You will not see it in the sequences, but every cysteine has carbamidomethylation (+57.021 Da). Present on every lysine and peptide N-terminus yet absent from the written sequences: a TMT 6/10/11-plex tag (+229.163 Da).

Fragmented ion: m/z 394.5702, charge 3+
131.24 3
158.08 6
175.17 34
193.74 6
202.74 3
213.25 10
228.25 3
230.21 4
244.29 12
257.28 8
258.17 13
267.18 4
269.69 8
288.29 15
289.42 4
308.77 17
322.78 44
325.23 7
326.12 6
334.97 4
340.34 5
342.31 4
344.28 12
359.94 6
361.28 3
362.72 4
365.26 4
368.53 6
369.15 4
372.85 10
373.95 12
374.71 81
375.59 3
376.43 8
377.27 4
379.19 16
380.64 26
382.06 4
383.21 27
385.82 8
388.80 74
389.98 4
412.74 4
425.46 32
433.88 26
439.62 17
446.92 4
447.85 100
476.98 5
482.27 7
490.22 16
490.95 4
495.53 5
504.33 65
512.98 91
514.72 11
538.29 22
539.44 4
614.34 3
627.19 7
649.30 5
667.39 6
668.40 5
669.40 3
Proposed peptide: REELHLR
Estimated probability: 99%
Formula: C48[13C]4H89N16[15N]O14; Calculated monoisotopic mass: 1180.6879 Da; Cleavages seen: 5 of 6; Protein: AN1-type domain-containing protein (PAPYR_1567, A0ABQ8UVV5); Taxon: Paratrimastix pyriformis; Precursor neutral mass: 1180.689 Da; Residues whose order the peaks leave open: R1-E2
Annotation:
175.17	y1
213.25	y3 2+
258.17	b2 2+
288.29	y2
322.78	b3 2+
379.19	b4 2+
388.80	precursor-H2O 3+
425.46	y3
447.85	b5 2+
504.33	b6 2+
538.29	y4
539.44	y4 M+1
667.39	y5

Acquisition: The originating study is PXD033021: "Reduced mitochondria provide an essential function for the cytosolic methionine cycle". organism=Paratrimastix pyriformis. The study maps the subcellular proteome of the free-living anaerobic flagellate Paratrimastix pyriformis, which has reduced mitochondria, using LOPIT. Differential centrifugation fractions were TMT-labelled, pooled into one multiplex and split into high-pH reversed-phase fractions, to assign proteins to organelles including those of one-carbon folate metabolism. The protease used was trypsin. MS/MS on Orbitrap Fusion, fragmentation by CID. Fragment masses are of low resolution, good to about 0.5 m/z.